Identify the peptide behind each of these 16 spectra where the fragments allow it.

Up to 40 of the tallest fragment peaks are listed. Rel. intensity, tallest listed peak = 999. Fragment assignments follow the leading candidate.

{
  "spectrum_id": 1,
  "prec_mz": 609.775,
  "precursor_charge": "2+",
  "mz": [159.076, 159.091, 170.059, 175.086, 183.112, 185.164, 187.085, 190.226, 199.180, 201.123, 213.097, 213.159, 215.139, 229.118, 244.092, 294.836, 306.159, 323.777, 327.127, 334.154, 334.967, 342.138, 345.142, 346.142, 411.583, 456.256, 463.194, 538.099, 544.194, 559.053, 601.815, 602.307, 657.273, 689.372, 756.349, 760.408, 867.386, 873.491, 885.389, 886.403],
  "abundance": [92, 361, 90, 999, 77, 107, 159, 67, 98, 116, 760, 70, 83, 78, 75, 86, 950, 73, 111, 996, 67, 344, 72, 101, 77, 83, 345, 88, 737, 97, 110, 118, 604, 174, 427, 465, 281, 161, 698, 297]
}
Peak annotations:
  213.097 y2
  342.138 y3
  544.194 y5
  657.273 y6
  756.349 y7
  885.389 y8
  334.154 b2
  463.194 b3
  867.386 y8-H2O
  306.159 a2
  183.112 int. IS-H2O
  185.164 int. VI-CO
  201.123 int. IS
  213.159 int. VI
  229.118 int. EV
  159.091 W immonium
Suggested sequence: FWEVISDEHG
Confidence: 99%
Elemental formula: C56H75N13O18; Cleavages seen: 6 of 9; Peptide ends: one end was not made by the enzyme

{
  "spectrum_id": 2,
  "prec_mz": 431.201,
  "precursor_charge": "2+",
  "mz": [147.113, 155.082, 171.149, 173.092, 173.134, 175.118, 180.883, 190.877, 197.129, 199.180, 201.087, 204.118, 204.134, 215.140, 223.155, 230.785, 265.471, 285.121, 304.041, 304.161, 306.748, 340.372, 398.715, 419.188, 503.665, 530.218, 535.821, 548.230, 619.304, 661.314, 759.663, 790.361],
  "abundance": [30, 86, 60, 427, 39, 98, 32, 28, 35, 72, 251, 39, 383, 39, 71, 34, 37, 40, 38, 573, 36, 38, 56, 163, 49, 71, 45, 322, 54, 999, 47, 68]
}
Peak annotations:
  175.118 y1
  304.161 y2
  419.188 y3
  548.230 y4
  661.314 y5
  790.361 y6
  201.087 b2
  530.218 y4-H2O
  173.092 a2
Suggested sequence: AELEDER
Confidence: 99%
Elemental formula: C34H56N10O16; Cleavages seen: 6 of 6; Peptide ends: one end was not made by the enzyme

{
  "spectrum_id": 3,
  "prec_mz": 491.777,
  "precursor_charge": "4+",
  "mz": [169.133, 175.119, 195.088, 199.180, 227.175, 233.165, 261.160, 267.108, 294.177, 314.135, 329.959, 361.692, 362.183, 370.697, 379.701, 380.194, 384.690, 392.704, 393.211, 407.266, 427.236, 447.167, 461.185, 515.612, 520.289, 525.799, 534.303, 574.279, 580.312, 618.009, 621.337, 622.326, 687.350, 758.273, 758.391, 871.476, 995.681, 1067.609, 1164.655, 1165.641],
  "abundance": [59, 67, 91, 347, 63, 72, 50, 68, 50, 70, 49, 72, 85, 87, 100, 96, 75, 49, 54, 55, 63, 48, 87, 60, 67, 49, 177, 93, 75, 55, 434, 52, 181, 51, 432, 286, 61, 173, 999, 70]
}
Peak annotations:
  175.119 y1
  520.289 y4
  621.337 y5
  758.391 y6
  379.701 y6(2+)
  871.476 y7
  1067.609 y9
  534.303 y9(2+)
  1164.655 y10
  227.175 b2
  687.350 b6
  370.697 y6-H2O(2+)
  427.236 y7-H2O(2+)
  199.180 a2
  195.088 int. GH
  267.108 int. HE
  362.183 int. HEL-H2O
  380.194 int. HEL
  407.266 int. LPPV
  461.185 int. GHHE
Suggested sequence: LIGHHELPPVLHTTMLR
Confidence: 99%
Elemental formula: C89H146N26O22S; Cleavages seen: 9 of 16; Peptide ends: one end was not made by the enzyme

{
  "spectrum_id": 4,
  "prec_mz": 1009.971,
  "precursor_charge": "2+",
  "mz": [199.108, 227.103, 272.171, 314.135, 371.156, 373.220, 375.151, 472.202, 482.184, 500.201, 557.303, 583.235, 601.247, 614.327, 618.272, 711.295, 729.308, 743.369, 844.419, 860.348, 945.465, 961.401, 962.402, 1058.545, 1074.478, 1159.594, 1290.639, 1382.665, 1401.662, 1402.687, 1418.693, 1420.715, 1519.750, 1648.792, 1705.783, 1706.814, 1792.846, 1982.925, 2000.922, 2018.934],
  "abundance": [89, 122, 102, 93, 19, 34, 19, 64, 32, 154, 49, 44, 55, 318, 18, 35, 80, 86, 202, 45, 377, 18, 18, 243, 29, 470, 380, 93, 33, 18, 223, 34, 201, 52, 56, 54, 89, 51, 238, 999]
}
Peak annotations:
  272.171 y2
  373.220 y3
  557.303 y5
  614.327 y6
  743.369 y7
  844.419 y8
  945.465 y9
  1058.545 y10
  1159.594 y11
  1290.639 y12
  1418.693 y13
  1519.750 y14
  1648.792 y15
  1705.783 y16
  1792.846 y17
  227.103 b2
  314.135 b3
  371.156 b4
  500.201 b5
  601.247 b6
  729.308 b7
  860.348 b8
  961.401 b9
  1074.478 b10
  1401.662 y13-NH3
  482.184 b5-H2O
  583.235 b6-H2O
  711.295 b7-H2O
  199.108 a2
  472.202 a5
  2018.934 precursor
  375.151 int. SGET
  962.402 b9 M+1
Suggested sequence: PESGETQMTLTTEGPSTPR
Confidence: 99%
Elemental formula: C82H135N23O34S; Cleavages seen: 15 of 18; Peptide ends: one end was not made by the enzyme

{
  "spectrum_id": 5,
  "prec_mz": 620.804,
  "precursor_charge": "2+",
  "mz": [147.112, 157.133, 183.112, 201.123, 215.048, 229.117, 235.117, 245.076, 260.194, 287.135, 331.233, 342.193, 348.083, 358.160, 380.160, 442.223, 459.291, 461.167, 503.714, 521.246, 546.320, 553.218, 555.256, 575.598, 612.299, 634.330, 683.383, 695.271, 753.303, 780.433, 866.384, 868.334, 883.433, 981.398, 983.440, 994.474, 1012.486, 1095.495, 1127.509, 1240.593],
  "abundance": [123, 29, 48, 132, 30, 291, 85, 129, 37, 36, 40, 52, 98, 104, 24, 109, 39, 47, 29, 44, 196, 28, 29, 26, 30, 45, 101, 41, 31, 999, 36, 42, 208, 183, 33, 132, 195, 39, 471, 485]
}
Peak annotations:
  147.112 y1
  260.194 y2
  331.233 y3
  459.291 y4
  546.320 y5
  683.383 y6
  342.193 y6(2+)
  780.433 y7
  883.433 y8
  442.223 y8(2+)
  1012.486 y9
  1127.509 y10
  229.117 b2
  358.160 b3
  461.167 b4
  695.271 b6
  981.398 b9
  994.474 y9-H2O
  555.256 y10-H2O(2+)
  201.123 a2
  1240.593 precursor
  235.117 int. PH
  245.076 int. DE
  287.135 int. SQA
  348.083 int. DEC
  521.246 int. PHSQA
  634.330 int. PHSQAL
Suggested sequence: LDECPHSQALK
Confidence: 99%
Elemental formula: C52H85N15O18S; Cleavages seen: 10 of 10; Peptide ends: one end was not made by the enzyme

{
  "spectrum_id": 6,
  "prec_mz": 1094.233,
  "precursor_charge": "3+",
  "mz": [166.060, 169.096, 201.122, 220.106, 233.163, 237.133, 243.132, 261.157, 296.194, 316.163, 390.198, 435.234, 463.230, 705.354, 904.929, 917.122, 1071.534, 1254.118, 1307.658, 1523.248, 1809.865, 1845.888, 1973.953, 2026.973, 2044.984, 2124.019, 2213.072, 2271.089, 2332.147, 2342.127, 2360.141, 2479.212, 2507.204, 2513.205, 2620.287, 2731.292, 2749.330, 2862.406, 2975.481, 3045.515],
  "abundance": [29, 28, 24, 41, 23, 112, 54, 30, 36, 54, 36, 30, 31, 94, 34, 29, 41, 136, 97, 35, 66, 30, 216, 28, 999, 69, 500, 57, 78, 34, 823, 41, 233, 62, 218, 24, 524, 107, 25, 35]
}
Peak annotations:
  237.133 b2
  435.234 b4
  1307.658 b13
  1845.888 b18
  1973.953 b19
  2044.984 b20
  2213.072 b22
  2360.141 b23
  2507.204 b24
  1254.118 b24(2+)
  2620.287 b25
  2749.330 b26
  2862.406 b27
  2975.481 b28
  201.122 y2-H2O
  2026.973 b20-H2O
  2124.019 b21-H2O
  2342.127 b23-H2O
  3045.515 b29-NH3
  1523.248 b29-NH3(2+)
  2332.147 a23
  2479.212 a24
  169.096 int. AP
  233.163 int. FL-CO
  243.132 int. LE
  261.157 int. FL
  316.163 int. PAF
  390.198 int. FLE
  463.230 int. PAFF
  705.354 int. PAFFLE
Suggested sequence: VHPTLGSGTAETRPPENTQAPAFFLELLSLS
Confidence: 90%
Elemental formula: C147H230N38O47; Cleavages seen: 13 of 30; Peptide ends: one end was not made by the enzyme

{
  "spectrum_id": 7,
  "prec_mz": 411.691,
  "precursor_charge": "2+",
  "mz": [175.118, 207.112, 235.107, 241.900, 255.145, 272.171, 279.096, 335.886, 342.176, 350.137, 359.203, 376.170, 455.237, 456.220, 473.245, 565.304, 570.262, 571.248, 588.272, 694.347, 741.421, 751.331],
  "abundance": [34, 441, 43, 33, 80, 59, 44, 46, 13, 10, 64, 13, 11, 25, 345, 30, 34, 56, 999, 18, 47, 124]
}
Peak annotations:
  175.118 y1
  272.171 y2
  359.203 y3
  473.245 y4
  588.272 y5
  751.331 y6
  376.170 y6(2+)
  235.107 b2
  350.137 b3
  255.145 y2-NH3
  342.176 y3-NH3
  455.237 y4-H2O
  456.220 y4-NH3
  570.262 y5-H2O
  571.248 y5-NH3
  207.112 a2
  279.096 int. YD
Suggested sequence: AYDNSPR
Confidence: 99%
Elemental formula: C34H51N11O13; Cleavages seen: 6 of 6; Peptide ends: one end was not made by the enzyme

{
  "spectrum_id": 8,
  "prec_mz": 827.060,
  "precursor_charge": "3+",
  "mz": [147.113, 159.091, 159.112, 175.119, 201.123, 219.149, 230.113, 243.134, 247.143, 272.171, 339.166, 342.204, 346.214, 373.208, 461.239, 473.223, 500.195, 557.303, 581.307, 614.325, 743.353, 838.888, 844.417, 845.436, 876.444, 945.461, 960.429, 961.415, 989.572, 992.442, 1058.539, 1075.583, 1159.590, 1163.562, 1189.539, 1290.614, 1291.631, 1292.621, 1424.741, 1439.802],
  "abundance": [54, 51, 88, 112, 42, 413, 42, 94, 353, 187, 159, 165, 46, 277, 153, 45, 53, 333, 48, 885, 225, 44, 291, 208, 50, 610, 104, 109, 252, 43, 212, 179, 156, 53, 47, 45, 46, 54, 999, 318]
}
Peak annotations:
  175.119 y1
  272.171 y2
  557.303 y5
  614.325 y6
  844.417 y8
  945.461 y9
  1058.539 y10
  1159.590 y11
  247.143 b2
  346.214 b3
  461.239 b4
  960.429 b9
  1189.539 b11
  219.149 a2
  230.113 int. TQ
  500.195 int. PESGE
Suggested sequence: FVVDPESGETQMTLTTEGPSTPR
Confidence: 99%
Elemental formula: C105H167N27O40S; Cleavages seen: 13 of 22; Peptide ends: one end was not made by the enzyme

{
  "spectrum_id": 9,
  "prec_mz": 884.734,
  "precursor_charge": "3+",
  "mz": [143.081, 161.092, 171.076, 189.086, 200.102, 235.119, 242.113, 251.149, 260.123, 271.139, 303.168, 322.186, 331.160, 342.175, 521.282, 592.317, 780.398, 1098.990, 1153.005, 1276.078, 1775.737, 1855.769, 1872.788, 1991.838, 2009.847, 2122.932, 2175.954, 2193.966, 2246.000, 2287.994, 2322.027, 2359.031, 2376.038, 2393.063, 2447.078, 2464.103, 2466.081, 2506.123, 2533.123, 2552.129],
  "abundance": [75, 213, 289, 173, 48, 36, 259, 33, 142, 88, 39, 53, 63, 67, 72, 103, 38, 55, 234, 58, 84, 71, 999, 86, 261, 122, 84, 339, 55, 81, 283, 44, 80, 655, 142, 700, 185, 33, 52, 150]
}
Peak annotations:
  1775.737 y16
  1872.788 y17
  2009.847 y18
  2122.932 y19
  2193.966 y20
  2322.027 y21
  2393.063 y22
  2464.103 y23
  1276.078 y24(2+)
  189.086 b2
  260.123 b3
  331.160 b4
  780.398 b8
  1855.769 y17-NH3
  1991.838 y18-H2O
  2175.954 y20-H2O
  1153.005 y21-NH3(2+)
  2376.038 y22-NH3
  2447.078 y23-NH3
  2533.123 y24-H2O
  171.076 b2-H2O
  242.113 b3-H2O
  161.092 a2
  143.081 int. AA
  200.102 int. AQ
  235.119 int. HP
  251.149 int. IH
  271.139 int. AAQ
  322.186 int. AIH
  342.175 int. AAQA
Suggested sequence: TSAAQAIHPGCGFLSENM[Oxidation]E[Dehydrated]FAELCK
Confidence: 10%
Alternative assignments: TSAAQAIHPGCGFLSE[Dehydrated]NM[Oxidation]EFAELCK 10%; TSAAQAIHPGCGFLSENM[Oxidation]EFAE[Dehydrated]LCK 10%

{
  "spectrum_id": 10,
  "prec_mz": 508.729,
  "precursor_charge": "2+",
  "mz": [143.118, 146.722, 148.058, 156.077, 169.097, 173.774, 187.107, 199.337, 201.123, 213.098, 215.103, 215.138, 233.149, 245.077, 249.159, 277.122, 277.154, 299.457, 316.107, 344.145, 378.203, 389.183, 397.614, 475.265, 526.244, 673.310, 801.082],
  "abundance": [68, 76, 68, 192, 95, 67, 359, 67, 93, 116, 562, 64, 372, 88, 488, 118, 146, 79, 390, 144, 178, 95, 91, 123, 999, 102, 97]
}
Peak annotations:
  156.077 y1
  213.098 y2
  316.107 y3
  526.244 y5
  673.310 y6
  215.103 b2
  344.145 b3
  187.107 a2
  245.077 int. DE
Suggested sequence: VDEFPLCGH
Confidence: 99%
Elemental formula: C45H65N11O14S; Cleavages seen: 6 of 8; Peptide ends: one end was not made by the enzyme

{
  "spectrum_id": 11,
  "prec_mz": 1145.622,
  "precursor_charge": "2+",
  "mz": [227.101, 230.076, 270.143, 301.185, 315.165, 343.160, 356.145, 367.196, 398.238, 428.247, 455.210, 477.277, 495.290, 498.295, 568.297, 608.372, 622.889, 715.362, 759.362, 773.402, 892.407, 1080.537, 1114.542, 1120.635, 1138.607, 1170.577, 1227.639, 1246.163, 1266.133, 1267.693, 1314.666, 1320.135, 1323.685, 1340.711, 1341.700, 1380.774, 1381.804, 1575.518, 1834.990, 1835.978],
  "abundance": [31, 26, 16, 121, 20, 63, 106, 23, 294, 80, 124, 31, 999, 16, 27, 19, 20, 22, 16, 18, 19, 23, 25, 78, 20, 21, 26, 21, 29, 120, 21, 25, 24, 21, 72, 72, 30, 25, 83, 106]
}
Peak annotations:
  301.185 y3
  398.238 y4
  495.290 y5
  608.372 y6
  1120.635 y11
  1267.693 y12
  1380.774 y13
  1834.990 y17
  343.160 b4
  1227.639 b12
  315.165 a4
  227.101 int. PE
  230.076 int. DGG
  356.145 int. PEE
  455.210 int. PEEV
  568.297 int. PEEVL
  715.362 int. PEEVLF
  1835.978 y17 M+1
Suggested sequence: LDGGLPEEVLFGNLDLLPPPGK
Confidence: 90%
Elemental formula: C106H168N24O32; Cleavages seen: 10 of 21; Peptide ends: one end was not made by the enzyme

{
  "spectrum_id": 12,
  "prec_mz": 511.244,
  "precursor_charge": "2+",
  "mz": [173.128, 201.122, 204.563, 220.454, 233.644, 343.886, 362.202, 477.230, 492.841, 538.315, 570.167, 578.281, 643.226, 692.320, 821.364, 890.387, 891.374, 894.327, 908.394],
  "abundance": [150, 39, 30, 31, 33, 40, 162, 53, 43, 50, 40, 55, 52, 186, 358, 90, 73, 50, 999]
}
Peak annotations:
  362.202 y4
  477.230 y5
  578.281 y6
  692.320 y7
  821.364 y8
  908.394 y9
  201.122 b2
  890.387 y9-H2O
  891.374 y9-NH3
  173.128 a2
Suggested sequence: ISENTDASGK
Confidence: 99%
Elemental formula: C40H68N12O19; Cleavages seen: 6 of 9; Peptide ends: one end was not made by the enzyme

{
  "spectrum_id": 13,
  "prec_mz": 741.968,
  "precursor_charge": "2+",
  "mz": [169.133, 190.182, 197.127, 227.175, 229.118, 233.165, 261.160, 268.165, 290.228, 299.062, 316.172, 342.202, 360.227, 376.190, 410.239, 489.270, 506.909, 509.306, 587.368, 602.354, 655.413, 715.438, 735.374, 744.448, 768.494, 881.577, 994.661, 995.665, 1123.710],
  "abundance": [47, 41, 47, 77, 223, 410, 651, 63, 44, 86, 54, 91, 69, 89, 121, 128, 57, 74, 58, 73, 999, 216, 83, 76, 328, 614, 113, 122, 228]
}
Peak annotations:
  655.413 y7
  768.494 y8
  881.577 y9
  994.661 y10
  1123.710 y11
  261.160 b2
  360.227 b3
  489.270 b4
  602.354 b5
  715.438 b6
  233.165 a2
  169.133 int. PV-CO
  197.127 int. PV
  227.175 int. IL
  229.118 int. VE
  268.165 int. PVA
  342.202 int. VEI
  410.239 int. PVAAA
  509.306 int. PVAAAV
  995.665 y10 M+1
Suggested sequence: LFVEILIPVAAAVK
Confidence: 90%
Elemental formula: C73H123N15O17; Cleavages seen: 6 of 13; Peptide ends: one end was not made by the enzyme

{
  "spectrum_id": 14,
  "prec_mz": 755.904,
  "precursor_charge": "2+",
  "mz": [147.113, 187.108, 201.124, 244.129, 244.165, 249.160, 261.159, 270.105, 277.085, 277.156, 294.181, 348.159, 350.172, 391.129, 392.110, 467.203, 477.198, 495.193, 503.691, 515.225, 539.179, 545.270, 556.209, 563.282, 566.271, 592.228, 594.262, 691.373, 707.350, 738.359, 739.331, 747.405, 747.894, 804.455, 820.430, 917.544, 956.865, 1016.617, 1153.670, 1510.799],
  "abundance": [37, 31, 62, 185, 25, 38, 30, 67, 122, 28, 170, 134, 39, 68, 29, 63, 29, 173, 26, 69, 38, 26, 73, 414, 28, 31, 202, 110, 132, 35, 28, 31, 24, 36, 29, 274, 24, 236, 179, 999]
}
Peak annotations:
  147.113 y1
  294.181 y2
  563.282 y5
  691.373 y6
  804.455 y7
  917.544 y8
  1016.617 y9
  1153.670 y10
  495.193 b4
  594.262 b5
  707.350 b6
  820.430 b7
  277.156 y2-NH3
  545.270 y5-H2O
  467.203 a4
  566.271 a5
  1510.799 precursor
Suggested sequence: DNQHVILKPGDFK
Confidence: 99%
Elemental formula: C68H107N19O20; Cleavages seen: 8 of 12; Peptide ends: one end was not made by the enzyme

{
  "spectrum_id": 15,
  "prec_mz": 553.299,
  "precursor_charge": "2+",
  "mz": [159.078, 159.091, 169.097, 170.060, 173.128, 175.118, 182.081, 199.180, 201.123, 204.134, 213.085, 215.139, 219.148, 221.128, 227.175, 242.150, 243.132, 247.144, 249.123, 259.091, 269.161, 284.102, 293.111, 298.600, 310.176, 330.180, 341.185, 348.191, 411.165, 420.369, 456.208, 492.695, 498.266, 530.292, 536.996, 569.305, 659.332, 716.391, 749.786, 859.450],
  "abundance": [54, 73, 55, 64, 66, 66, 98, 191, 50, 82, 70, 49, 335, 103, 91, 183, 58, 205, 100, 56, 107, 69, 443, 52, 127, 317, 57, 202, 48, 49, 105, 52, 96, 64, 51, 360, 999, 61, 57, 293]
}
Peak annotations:
  204.134 y2
  859.450 y8
  247.144 b2
  348.191 b3
  659.332 b6
  330.180 b3-H2O
  219.148 a2
  173.128 int. TV-CO
  201.123 int. TV
  213.085 int. PD
  221.128 int. FT-CO
  249.123 int. FT
  456.208 int. PDKD
Suggested sequence: VFTVPDKDGK
Confidence: 40%

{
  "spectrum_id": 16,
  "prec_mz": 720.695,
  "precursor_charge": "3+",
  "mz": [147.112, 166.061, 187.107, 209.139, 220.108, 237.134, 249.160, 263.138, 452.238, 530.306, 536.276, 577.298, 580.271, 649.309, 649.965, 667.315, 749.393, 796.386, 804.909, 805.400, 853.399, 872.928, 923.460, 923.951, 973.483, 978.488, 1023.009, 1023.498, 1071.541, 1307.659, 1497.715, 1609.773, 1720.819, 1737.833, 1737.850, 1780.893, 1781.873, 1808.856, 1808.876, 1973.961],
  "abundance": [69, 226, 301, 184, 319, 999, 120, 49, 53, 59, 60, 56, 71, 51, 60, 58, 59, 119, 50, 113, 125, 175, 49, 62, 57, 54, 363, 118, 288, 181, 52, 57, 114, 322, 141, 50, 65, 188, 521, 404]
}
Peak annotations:
  187.107 y2
  853.399 y8
  237.134 b2
  749.393 b8
  1307.659 b13
  872.928 b17(2+)
  923.460 b18(2+)
  1973.961 b19
  1023.009 b20(2+)
  1808.876 y18-H2O
  530.306 b5-H2O
  452.238 b10-H2O(2+)
  978.488 b19-H2O(2+)
  209.139 a2
Suggested sequence: VHPTLGSGTAETRPPENTQAP
Confidence: 90%
Elemental formula: C91H146N28O33; Cleavages seen: 7 of 20; Peptide ends: one end was not made by the enzyme

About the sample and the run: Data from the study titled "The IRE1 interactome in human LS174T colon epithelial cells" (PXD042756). organism=Homo sapiens. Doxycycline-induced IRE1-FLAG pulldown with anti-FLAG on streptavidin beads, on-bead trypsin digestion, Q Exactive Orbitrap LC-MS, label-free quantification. Enzyme used for proteolysis: trypsin. What were the spectra measured on? Q Exactive. Peaks come from MaxQuant's processed lists, in which most multiply charged fragments are given as 1+.